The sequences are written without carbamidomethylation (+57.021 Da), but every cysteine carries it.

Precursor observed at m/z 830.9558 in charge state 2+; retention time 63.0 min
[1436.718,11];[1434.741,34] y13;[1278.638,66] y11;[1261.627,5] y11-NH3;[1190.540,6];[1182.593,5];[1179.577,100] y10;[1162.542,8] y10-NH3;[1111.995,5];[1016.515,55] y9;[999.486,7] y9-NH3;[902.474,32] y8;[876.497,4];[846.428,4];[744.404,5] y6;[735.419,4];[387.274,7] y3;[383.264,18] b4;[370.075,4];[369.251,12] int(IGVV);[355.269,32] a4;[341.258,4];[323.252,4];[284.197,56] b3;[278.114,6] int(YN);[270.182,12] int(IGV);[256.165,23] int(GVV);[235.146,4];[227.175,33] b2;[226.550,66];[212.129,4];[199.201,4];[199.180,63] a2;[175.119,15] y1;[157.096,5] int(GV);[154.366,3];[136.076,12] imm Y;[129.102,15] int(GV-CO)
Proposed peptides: {"LIGVVYNASNNELVR": "99%"}
PTMs: none
Elemental formula: C73H121N21O23
Share of listed intensity explained: 83%
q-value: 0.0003
Order taken from the database: A8-S9, N10-E12, L13-V14

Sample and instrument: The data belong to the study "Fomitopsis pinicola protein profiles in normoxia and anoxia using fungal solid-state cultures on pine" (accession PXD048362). Species sampled: Fomitopsis pinicola. The sample was digested using trypsin. Instrument = Orbitrap Exploris 480.